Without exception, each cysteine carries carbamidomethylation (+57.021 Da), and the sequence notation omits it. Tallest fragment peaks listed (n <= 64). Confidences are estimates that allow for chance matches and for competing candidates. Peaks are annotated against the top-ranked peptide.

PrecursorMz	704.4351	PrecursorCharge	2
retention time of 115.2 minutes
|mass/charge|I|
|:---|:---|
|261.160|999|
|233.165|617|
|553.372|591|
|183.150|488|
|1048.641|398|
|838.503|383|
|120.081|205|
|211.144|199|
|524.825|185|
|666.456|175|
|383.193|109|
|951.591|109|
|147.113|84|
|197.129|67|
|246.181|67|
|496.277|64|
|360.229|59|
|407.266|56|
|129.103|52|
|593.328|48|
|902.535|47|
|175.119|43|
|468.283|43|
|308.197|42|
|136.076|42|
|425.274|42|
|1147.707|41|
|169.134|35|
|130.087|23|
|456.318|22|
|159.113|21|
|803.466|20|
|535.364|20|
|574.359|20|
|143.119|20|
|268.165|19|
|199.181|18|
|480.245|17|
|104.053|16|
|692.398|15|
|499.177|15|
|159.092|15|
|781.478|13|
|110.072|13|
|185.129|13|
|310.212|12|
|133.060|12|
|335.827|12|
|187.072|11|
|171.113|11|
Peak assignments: 147.113 is y1, 246.181 is y2, 456.318 is y4, 553.372 is y5, 666.456 is y6, 781.478 is y7, 838.503 is y8, 951.591 is y9, 1048.641 is y10, 524.825 is y10++, 1147.707 is y11, 574.359 is y11++, 261.160 is b2, 360.229 is b3, 129.103 is y1-H2O, 130.087 is y1-NH3, 233.165 is a2, 143.119 is internal IG-CO, 169.134 is internal VP-CO, 171.113 is internal IG, 183.150 is internal PI-CO, 197.129 is internal VP, 211.144 is internal PI, 268.165 is internal PIG, 308.197 is internal IPP, 310.212 is internal VPI, 383.193 is internal PIGD, 407.266 is internal PPLV, 496.277 is internal PIGDI, 593.328 is internal PIGDIP, 120.081 is imm F
Candidates:
1. IFVPIGDIPPLVK, probability 99%
Chemical formula: C70H114N14O16 | Calculated mass: 1406.8537 Da | Mass error: +1.4 ppm | Explained intensity: 92% | Stretches of unproven order: I1-F2, P10-L11

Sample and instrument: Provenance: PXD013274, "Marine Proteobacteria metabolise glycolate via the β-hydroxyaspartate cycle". The material is from Paracoccus denitrificans PD1222. Mid-exponential cells in minimal medium with succinate or glycolate; SDS lysis with heat and sonication, TCEP reduction, iodoacetamide alkylation, SP3 cleanup, trypsin digestion, C18 desalting; LC-MS/MS on Q Exactive. Sample details: strain: PD1222; material: cells; time: mid-exponential phase; extract: SDS lysate, tryptic peptides (SP3). The peptides result from digestion with trypsin. The data come from Q Exactive.